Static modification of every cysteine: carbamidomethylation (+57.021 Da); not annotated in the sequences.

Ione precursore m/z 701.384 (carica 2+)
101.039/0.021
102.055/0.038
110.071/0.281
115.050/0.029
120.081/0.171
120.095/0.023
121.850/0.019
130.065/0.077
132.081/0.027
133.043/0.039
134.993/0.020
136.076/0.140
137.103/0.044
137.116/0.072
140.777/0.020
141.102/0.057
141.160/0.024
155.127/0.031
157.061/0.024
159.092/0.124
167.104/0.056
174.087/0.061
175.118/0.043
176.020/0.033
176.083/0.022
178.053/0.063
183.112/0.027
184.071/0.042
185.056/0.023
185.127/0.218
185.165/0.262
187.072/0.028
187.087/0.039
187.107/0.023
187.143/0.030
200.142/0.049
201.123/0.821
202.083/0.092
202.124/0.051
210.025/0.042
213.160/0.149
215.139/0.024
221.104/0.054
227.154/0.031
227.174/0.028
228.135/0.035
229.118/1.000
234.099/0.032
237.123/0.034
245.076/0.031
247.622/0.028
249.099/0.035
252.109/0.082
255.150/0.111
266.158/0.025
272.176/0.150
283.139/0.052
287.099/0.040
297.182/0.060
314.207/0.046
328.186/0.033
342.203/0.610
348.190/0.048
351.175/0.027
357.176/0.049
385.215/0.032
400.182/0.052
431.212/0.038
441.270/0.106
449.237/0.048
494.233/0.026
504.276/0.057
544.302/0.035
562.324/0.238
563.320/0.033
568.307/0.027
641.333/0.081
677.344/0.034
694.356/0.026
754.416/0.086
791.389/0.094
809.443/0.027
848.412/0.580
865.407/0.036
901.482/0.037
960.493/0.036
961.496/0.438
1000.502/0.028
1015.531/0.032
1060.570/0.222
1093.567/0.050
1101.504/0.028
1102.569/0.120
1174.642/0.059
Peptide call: DIIVIGNDITYR[Label:13C(6)15N(4)], almost certain, 99%
Mods: a heavy SILAC label on R12 | Elemental formula: C56[13C]6H102N12[15N]4O20 | Matched intensity: 60% | Cleavages seen: 10 of 11 | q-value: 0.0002 | From protein: Acetyl-CoA carboxylase 1 (ACACA, Q13085) | Protein positions: 1676-1687 | Neutral mass: 1400.753 Da
Ion assignments: imm(Y) at 136.076, y1 at 185.127, int IV-CO at 185.165, int IT-CO at 187.143, a2 at 201.123, int IV at 213.160, int IT at 215.139, int II at 227.174, b2 at 229.118, int GND at 287.099, a3 at 314.207, b3 at 342.203, y2 at 348.190, int IGND at 400.182, b4 at 441.270, y3 at 449.237, y4-H2O at 544.302, y4 at 562.324, y5 at 677.344, y6 at 791.389, y7 at 848.412, y8 at 961.496, y9 at 1060.570

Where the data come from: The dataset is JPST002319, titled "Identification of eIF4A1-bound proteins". The biological material was derived from Homo sapiens. The sample: strain: HEK293; material: cells; extract: streptavidin pulldown; silac mix: light naive cells vs heavy SBP-tagged eIF4A1-expressing cells. Digested with trypsin. The instrument in this experiment was Q Exactive.